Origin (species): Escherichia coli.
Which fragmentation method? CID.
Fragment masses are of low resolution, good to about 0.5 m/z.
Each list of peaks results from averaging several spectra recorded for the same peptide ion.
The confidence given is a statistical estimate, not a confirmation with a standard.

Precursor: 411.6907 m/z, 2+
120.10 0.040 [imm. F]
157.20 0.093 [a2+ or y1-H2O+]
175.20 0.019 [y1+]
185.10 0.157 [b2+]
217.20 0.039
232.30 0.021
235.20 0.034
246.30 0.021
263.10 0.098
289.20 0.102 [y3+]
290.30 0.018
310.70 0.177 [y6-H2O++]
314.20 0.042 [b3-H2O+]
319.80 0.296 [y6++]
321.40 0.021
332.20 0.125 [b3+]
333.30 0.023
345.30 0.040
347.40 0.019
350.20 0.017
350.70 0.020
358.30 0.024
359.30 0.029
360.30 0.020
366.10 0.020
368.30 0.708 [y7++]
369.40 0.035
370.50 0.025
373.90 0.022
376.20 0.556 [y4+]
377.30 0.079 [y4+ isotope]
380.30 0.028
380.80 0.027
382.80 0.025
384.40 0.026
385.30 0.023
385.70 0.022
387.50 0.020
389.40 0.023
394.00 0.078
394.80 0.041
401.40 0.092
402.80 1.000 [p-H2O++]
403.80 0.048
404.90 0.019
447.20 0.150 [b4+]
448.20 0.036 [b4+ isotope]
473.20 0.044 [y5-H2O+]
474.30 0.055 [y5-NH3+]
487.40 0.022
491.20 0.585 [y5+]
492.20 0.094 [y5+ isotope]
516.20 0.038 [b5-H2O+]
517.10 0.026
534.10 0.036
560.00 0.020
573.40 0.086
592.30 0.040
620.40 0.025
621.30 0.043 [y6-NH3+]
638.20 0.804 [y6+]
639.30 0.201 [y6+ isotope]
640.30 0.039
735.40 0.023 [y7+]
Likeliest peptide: SPFDSGGR 99%
Mods: none | Calculated mass: 821.3668 Da | Matched intensity: 81% | Organism: Escherichia coli